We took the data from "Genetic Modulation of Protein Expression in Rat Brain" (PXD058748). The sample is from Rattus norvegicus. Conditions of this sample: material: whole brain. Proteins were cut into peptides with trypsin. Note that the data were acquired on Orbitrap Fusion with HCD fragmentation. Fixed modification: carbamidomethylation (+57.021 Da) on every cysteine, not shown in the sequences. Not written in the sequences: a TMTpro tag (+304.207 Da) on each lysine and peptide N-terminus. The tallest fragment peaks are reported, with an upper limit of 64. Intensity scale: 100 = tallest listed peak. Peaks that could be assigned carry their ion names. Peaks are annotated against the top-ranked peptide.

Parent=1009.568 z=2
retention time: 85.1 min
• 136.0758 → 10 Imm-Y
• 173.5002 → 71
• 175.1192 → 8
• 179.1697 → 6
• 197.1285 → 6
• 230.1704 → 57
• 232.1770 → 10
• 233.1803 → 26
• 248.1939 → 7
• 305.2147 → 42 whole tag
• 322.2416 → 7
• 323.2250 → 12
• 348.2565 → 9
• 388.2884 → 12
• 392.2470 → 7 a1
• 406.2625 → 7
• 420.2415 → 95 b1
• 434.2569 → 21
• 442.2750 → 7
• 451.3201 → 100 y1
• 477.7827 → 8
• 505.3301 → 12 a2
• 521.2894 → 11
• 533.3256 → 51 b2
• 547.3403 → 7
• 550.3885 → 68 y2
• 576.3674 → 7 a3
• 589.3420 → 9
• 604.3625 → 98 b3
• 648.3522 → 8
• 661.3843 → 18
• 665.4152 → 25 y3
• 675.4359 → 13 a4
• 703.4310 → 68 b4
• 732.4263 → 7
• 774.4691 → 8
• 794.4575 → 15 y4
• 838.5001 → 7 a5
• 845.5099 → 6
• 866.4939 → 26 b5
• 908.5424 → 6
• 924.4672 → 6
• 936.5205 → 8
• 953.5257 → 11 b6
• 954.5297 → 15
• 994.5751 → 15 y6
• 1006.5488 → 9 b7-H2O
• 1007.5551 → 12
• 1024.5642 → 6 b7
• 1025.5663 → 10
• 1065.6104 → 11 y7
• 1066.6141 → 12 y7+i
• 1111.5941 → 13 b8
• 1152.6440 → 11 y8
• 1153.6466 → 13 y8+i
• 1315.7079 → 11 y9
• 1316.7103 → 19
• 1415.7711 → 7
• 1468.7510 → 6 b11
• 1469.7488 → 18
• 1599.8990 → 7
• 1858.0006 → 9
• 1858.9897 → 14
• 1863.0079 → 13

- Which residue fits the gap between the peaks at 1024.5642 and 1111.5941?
  The match is serine (S): gap 87.0299, residue mass 87.0320.

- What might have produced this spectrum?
  - DLAVYSASLEDVK | 0.99

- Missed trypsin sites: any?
  Count: 0.

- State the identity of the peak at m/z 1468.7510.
  That's b11 at m/z 1468.7510, in other words the first 11 residues (DLAVYSASLED), charge 1+.

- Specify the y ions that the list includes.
  y1, y2, y3, y4, y6, y7, y8 and y9.

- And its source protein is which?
  Tuberin (Tsc2, P49816), residues 549 to 561.